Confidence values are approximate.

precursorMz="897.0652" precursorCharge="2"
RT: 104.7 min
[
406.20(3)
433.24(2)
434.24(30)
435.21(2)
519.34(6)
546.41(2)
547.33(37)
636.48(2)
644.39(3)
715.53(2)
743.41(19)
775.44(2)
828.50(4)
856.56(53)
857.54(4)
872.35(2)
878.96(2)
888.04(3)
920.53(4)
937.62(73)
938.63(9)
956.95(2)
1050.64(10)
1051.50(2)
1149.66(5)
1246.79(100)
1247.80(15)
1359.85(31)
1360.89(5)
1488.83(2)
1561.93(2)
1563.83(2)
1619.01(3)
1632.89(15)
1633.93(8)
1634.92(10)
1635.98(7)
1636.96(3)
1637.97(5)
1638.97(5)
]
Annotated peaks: 937.62 y9 | 1246.79 y12 | 1359.85 y13 | 434.24 b1 | 547.33 b2 | 856.56 b5 | 1619.01 b13 | 920.53 y9-17 | 406.20 a1 | 519.34 a2 | 715.53 a4 | 828.50 a5 | 743.41 b4 or y7 | 1050.64 y10 or b7 | 888.04 parent-18(2+) | 435.21 b1 M+1 | 857.54 b5 M+1 | 938.63 y9 M+1 | 1247.80 y12 M+1 | 1360.89 y13 M+1
Possible identities:
  [+304.2071]-ELPVIPPVLSGLVR, 0.99
Modified residues: a TMTpro tag on the N-terminus | Chemical formula: C78[13C]7H146N18[15N]2O21 | Error: +0.6 ppm | Matched intensity: 84% | Backbone bonds with an ion: 4 of 13 | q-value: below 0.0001 | Order not shown by the fragments: P3-I5, P6-V13

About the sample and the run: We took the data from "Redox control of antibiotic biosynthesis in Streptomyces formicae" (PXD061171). Sample source (organism): Streptomyces formicae. Sample details: material: whole-cell biomass; medium: SFM agar; time: 5 days growth. Cleaved with trypsin. Instrument: Orbitrap Eclipse; fragmentation: CID. Fragment tolerance: 0.5 m/z.